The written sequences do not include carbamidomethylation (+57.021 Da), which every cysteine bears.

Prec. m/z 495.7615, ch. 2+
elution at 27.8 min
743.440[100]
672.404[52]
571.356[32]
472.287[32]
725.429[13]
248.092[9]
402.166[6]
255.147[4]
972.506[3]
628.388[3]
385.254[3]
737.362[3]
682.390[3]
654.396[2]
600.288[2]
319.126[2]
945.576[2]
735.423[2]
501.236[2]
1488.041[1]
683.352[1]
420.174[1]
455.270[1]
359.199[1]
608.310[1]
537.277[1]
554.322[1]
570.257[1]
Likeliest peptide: SSSGTQAPKK
Match probability: 0.60
Annotation:
743.440[100] <?>
672.404[52] <y6>
571.356[32] <y5>
472.287[32] <?>
725.429[13] <?>
248.092[9] <?>
402.166[6] <b5-H2O>
255.147[4] <?>
972.506[3] <?>
628.388[3] <?>
385.254[3] <?>
737.362[3] <?>
682.390[3] <?>
654.396[2] <y6-H2O>
600.288[2] <?>
319.126[2] <b4>
945.576[2] <?>
735.423[2] <?>
501.236[2] <?>
1488.041[1] <?>
683.352[1] <?>
420.174[1] <b5>
455.270[1] <?>
359.199[1] <?>
608.310[1] <?>
537.277[1] <?>
554.322[1] <y5-NH3>
570.257[1] <?>

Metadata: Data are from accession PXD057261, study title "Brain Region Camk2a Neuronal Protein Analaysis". The sample under study is from Mus musculus. The digest was prepared with trypsin. Note that the instrument was timsTOF Pro.